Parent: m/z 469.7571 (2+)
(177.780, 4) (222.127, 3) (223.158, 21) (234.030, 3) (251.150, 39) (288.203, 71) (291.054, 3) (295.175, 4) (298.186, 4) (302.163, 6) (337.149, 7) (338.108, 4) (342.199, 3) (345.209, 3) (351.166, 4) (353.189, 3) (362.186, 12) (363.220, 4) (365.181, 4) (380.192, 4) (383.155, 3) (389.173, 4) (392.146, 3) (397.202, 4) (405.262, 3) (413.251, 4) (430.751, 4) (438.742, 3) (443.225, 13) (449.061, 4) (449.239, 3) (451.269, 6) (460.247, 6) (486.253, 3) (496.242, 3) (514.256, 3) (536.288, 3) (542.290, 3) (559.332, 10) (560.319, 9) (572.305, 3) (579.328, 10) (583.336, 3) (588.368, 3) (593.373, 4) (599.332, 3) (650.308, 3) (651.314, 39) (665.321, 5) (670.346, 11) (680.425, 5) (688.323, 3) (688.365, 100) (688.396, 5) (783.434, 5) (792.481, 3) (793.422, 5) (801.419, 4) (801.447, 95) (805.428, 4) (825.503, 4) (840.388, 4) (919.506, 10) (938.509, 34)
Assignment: HLEVGDIR
How sure: near certain
Other contenders: n/a
Molecular formula: C40H67N13O13
Matched intensity: 69%
Bond coverage: 6 of 7
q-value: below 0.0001
Taxon: Brucella abortus
Order taken from the database: I7-R8
Peak annotations:
- a2, 223.158
- b2, 251.150
- y2, 288.203
- int(LEV), 342.199
- b3-H2O, 362.186
- b3, 380.192
- y4-NH3, 443.225
- y4, 460.247
- b5, 536.288
- y5-NH3, 542.290
- b6, 651.314
- y6-H2O, 670.346
- y6, 688.365
- y7-H2O, 783.434
- y7, 801.447
- parent, 938.509

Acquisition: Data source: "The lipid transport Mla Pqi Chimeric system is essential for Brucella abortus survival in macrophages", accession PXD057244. This one is from Brucella abortus. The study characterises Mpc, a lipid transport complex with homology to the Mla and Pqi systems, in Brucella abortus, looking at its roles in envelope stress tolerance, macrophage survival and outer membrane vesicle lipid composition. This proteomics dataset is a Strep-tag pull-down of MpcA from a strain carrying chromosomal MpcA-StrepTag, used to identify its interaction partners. The sample: material: cell lysate; extract: Strep-tag affinity pull-down of MpcA (MagStrep XT beads). The peptides result from digestion with trypsin. Mass spectrometer used: timsTOF Pro.